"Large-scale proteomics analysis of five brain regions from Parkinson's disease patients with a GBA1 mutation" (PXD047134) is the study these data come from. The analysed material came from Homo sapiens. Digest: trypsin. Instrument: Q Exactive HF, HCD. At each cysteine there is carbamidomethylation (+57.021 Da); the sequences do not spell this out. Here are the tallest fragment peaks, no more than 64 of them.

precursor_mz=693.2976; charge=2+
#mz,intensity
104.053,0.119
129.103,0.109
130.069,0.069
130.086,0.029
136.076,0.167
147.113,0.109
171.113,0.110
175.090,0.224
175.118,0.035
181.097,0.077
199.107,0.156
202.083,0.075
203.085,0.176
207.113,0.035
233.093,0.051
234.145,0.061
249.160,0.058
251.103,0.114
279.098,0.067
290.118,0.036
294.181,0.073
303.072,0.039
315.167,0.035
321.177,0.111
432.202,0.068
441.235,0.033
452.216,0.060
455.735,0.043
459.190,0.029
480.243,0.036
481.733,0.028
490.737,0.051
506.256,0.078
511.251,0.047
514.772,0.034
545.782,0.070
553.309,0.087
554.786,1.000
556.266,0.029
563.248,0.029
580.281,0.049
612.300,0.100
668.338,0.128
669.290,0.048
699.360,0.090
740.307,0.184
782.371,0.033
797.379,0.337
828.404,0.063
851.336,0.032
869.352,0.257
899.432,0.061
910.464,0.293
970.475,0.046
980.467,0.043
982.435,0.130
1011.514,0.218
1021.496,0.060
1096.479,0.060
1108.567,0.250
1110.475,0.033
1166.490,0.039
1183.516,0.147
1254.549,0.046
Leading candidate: MASNLECQMSSK
Conf.: confident, 99%
Mods: only the fixed ones; Chemical formula: C53H92N16O21S3; Precursor error: +1.5 ppm; Share of listed intensity explained: 31%; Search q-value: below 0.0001; Protein: UPF0606 protein KIAA1549L (KIAA1549L, Q6ZVL6); Organism: Homo sapiens; Observed mass: 1384.581 Da; Order not shown by the fragments: none
Ion assignments: 869.352 y7; 175.090 a2; 740.307 y6; 203.085 b2; 1183.516 y10; 982.435 y8; 104.053 immonium M; 321.177 y3; 129.103 y1-H2O; 147.113 y1; 234.145 y2; 452.216 y4; 1096.479 y9; 580.281 y5; 1254.549 y11; 1166.490 y10-NH3; 290.118 b3; 315.167 int SNL; 851.336 y7-H2O; 563.248 y5-NH3; 130.086 y1-NH3
Looks chimeric with: YDPTIEDSYRK (2+), giving 279.098 b2; 553.309 y4; 668.338 y5; 797.379 y6; 910.464 y7; 1011.514 y8; 1108.567 y9